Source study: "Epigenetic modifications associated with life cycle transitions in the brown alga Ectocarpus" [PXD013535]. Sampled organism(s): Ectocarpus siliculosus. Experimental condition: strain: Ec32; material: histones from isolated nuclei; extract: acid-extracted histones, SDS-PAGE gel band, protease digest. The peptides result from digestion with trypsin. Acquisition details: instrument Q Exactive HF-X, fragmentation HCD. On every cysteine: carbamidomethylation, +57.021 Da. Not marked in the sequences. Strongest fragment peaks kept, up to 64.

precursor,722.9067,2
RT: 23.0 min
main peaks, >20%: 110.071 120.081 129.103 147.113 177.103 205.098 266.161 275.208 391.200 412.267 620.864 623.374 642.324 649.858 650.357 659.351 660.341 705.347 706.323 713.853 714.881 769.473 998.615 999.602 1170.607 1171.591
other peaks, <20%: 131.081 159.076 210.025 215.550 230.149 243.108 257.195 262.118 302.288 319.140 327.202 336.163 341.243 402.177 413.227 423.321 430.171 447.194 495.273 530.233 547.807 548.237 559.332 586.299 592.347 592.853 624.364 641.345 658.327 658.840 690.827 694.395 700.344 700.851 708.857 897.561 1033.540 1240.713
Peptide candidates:
1) GFGGQTKPIFHKK, almost certain
Precursor mass error: +0.1 ppm
Matched intensity: 59%
Cleavages seen: 11 of 12
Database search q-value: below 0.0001
Measured neutral mass: 1443.799 Da
Residues whose order the peaks leave open: P8-I9
Peak annotations: 110.07 is imm H | 120.08 is imm F | 129.10 is y1-H2O | 147.11 is y1 | 177.10 is a2 | 205.10 is b2 | 230.15 is internal-TK | 243.11 is internal-GGQ | 257.20 is y2-H2O | 262.12 is b3 | 266.16 is internal-HK | 275.21 is y2 | 319.14 is b4 | 327.20 is internal-TKP | 412.27 is y3 | 413.23 is internal-FHK | 430.17 is b5-NH3 | 447.19 is b5 | 495.27 is internal-PIFH | 530.23 is b6-H2O | 548.24 is b6 | 559.33 is y4 | 592.35 is y10^2+ | 592.85 is y10^2+ iso1 | 620.86 is y11^2+ | 641.35 is b12-NH3^2+ | 649.86 is b12^2+ | 650.36 is b12^2+ iso1 | 658.33 is b7-H2O | 694.40 is y12^2+ | 769.47 is y6 | 897.56 is y7 | 998.62 is y8 | 1033.54 is b10 | 1170.61 is b11 | 1240.71 is y11